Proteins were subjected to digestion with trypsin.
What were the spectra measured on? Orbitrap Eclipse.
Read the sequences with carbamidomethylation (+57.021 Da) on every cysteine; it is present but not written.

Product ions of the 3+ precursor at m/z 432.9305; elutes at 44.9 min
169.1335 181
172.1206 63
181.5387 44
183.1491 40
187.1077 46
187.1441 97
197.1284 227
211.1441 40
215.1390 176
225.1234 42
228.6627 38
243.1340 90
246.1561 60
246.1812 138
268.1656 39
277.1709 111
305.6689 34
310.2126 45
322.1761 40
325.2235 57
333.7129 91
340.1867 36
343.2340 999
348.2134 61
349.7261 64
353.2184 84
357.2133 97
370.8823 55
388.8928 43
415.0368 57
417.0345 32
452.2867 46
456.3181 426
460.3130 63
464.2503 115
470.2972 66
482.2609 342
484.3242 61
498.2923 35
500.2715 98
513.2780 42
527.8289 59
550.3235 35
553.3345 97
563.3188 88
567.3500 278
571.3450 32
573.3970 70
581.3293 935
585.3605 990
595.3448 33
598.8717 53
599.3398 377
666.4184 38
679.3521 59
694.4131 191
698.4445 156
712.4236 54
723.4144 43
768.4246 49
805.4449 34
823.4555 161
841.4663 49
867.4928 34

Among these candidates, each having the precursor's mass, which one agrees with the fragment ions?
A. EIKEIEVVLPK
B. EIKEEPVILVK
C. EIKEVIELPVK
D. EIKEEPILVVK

EIKEVIELPVK, choice C. b and y ions matched to peaks: 6 for A, 4 for B, 14 for C and 4 for D.

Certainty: secure, 99%
Fragment annotation: 169.13 [internal PV-CO], 172.12 [y(3)++], 183.15 [internal LP-CO], 197.13 [internal PV], 211.14 [internal LP], 215.14 [a(2)], 225.12 [b(2)-H2O], 228.66 [y(4)++], 243.13 [b(2)], 246.18 [y(2)], 310.21 [internal LPV], 322.18 [internal ELP-H2O], 325.22 [y(3)-H2O], 340.19 [internal ELP], 343.23 [y(3)], 349.73 [y(6)++], 353.22 [b(3)-H2O], 357.21 [internal KEV], 456.32 [y(4)], 470.30 [internal IKEV], 482.26 [b(4)-H2O], 500.27 [b(4)], 527.83 [y(9)++], 567.35 [y(5)-H2O], 571.35 [a(5)], 581.33 [b(5)-H2O], 585.36 [y(5)], 599.34 [b(5)], 694.41 [b(6)-H2O], 698.44 [y(6)], 712.42 [b(6)], 823.46 [b(7)-H2O], 841.47 [b(7)]